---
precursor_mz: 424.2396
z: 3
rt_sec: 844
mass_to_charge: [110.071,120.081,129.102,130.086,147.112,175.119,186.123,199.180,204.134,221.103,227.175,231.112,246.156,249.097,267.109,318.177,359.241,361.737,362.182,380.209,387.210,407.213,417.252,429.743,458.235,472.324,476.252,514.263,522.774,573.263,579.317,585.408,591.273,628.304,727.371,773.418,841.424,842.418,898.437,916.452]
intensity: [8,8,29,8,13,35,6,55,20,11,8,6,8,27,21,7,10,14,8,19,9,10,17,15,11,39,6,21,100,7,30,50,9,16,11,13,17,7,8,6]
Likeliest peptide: LIGEGRVEVNGK - strong
Mods: none
Chemical formula: C54H95N17O18
Calculated monoisotopic mass: 1269.7041 Da
Precursor mass error: -5.6 ppm
Protein's organism: Akkermansia muciniphila
Interpreted peaks: y10++ = 522.774; a2 = 199.180; y11++ = 579.317; y1-H2O = 129.102; y10-NH3++ = 514.263; y2 = 204.134; y8++ = 429.743; y1 = 147.112; y1-NH3 = 130.086; b2 = 227.175; y3 = 318.177; y2-H2O = 186.123

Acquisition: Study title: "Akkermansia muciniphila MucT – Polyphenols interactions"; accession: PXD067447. Sample organism: Akkermansia muciniphila ATCC BAA-835. Experimental condition: strain: MucT (ATCC BAA-835); material: cells; medium: basal medium; treatment: vehicle control; time: 21 h. The enzyme used for digestion was trypsin. Precursors were fragmented using HCD; instrument: Orbitrap Exploris 480.